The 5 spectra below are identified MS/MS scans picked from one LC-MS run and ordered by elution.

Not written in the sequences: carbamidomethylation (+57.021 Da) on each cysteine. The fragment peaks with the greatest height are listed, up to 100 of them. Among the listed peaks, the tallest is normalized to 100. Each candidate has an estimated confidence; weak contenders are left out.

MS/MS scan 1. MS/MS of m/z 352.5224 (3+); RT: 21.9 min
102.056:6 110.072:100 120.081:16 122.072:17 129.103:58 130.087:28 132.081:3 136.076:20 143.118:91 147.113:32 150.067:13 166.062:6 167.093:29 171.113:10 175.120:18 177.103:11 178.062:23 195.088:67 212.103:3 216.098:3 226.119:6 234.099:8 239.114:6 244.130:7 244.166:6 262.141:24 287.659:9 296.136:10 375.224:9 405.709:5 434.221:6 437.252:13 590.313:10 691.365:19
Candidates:
#1 GLGHTGGTLDK (prob. 0.95)
Molecular formula: C44H74N14O16
Monoisotopic mass: 1054.5407 Da
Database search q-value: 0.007
Residues the ladder does not order: G1-L2, G3-H4, G6-T8
Interpreted peaks:
y1 147.113
y2 262.141
y3 375.224
y6 590.313
y7 691.365
b2 171.113
y1-H2O 129.103
y1-NH3 130.087
y2-H2O 244.130
y8-H2O(2+) 405.709
y9-H2O(2+) 434.221
a2 143.118
GH-CO internal 167.093
GH internal 195.088
TGG internal 216.098
HT internal 239.114
GHT internal 296.136
imm. H 110.072

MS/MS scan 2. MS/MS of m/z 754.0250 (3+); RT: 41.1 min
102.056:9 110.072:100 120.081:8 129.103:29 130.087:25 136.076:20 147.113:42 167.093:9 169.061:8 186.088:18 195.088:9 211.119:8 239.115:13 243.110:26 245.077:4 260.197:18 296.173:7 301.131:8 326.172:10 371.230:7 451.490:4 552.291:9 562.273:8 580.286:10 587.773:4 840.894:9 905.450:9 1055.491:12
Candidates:
#1 ANGVTHPIDYHTTDYADEIK (prob. 0.90)
Molecular formula: C99H146N26O35
Monoisotopic mass: 2259.0444 Da
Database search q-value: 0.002
Residues the ladder does not order: A1-N2, V4-H6, P7-D9, Y10-H11, T12-E18
Interpreted peaks:
y1 147.113
y2 260.197
y9 1055.491
y14(2+) 840.894
b2 186.088
b3 243.110
b6 580.286
b9 905.450
y1-H2O 129.103
y1-NH3 130.087
y3-H2O 371.230
y10-H2O(2+) 587.773
b2-NH3 169.061
b6-H2O 562.273
a6 552.291
TH-CO internal 211.119
TH internal 239.115
DE internal 245.077
YH internal 301.131
PID internal 326.172
imm. E 102.056
imm. H 110.072
imm. Y 136.076

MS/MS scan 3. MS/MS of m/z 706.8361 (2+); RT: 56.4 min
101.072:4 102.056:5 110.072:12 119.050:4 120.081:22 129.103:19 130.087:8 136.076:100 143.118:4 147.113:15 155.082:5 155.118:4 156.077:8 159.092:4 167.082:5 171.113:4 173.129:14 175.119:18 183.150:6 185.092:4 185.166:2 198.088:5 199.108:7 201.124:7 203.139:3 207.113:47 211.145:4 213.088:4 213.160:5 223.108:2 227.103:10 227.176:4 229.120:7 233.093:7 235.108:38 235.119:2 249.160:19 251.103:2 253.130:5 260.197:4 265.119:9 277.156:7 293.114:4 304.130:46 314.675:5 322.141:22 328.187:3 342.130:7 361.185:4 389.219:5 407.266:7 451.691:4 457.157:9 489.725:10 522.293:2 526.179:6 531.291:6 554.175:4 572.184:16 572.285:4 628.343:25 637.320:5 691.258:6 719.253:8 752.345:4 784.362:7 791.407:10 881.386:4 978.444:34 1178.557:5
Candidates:
#1 AYSLPEDDDFLK (prob. 0.99)
Molecular formula: C64H93N13O23
Monoisotopic mass: 1411.6507 Da
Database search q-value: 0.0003
Residues the ladder does not order: A1-Y2
Interpreted peaks:
y1 147.113
y2 260.197
y3 407.266
y4 522.293
y5 637.320
y6 752.345
y7 881.386
y8 978.444
y8(2+) 489.725
y10 1178.557
b2 235.108
b3 322.141
y1-H2O 129.103
y1-NH3 130.087
b3-H2O 304.130
a2 207.113
SL-CO internal 173.129
LP-CO internal 183.150
PE-CO internal 199.108
SL internal 201.124
LP internal 211.145
YS-CO internal 223.108
PE internal 227.103
YS-H2O internal 233.093
YS internal 251.103
PED internal 342.130
PEDD internal 457.157
PEDDD internal 572.184
PEDDDF internal 719.253
imm. E 102.056
imm. F 120.081
imm. Y 136.076

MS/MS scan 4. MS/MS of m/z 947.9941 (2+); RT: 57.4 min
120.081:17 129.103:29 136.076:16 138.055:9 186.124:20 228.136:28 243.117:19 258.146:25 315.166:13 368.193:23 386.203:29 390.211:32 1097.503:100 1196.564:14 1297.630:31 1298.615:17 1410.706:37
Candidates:
#1 VQSAVITVPAYFNDSQR (prob. 0.99)
Molecular formula: C84H131N23O27
Monoisotopic mass: 1893.9585 Da
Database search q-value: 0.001
Residues the ladder does not order: V1-Q2, P9-D14, S15-R17
Interpreted peaks:
y3 390.211
y9 1097.503
y10 1196.564
y11 1297.630
y12 1410.706
b2 228.136
b3 315.166
b4 386.203
b4-H2O 368.193
SAV internal 258.146
imm. F 120.081
imm. Y 136.076

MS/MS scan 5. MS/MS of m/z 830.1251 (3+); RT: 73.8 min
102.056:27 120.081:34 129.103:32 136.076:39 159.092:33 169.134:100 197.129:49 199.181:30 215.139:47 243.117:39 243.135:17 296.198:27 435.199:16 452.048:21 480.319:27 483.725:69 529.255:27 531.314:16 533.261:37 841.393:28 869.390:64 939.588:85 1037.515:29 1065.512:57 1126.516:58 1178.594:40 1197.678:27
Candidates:
#1 AWRDPNEPVLLEEPVVLALAEK (prob. 0.90)
Molecular formula: C114H182N28O34
Monoisotopic mass: 2487.3373 Da
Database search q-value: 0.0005
Residues the ladder does not order: A1-D4, P5-E7, P14-L17, A18-K22
Interpreted peaks:
y5 531.314
y9 939.588
y11 1197.678
b4 529.255
b7 869.390
b7(2+) 435.199
b8(2+) 483.725
b9 1065.512
b9(2+) 533.261
b10 1178.594
y1-H2O 129.103
a7 841.393
a9 1037.515
PV-CO internal 169.134
PV internal 197.129
LE-CO internal 215.139
LE internal 243.135
PVV internal 296.198
PVVLA internal 480.319
imm. E 102.056
imm. W 159.092

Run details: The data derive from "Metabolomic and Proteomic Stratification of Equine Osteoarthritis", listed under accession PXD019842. The sample derives from Equus caballus. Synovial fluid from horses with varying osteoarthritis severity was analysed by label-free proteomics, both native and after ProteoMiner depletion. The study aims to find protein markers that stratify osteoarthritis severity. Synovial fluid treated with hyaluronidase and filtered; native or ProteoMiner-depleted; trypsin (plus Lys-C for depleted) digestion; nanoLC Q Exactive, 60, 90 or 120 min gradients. Sample details: material: synovial fluid; extract: ProteoMiner depleted. Digested with trypsin. Acquisition was done on Q Exactive.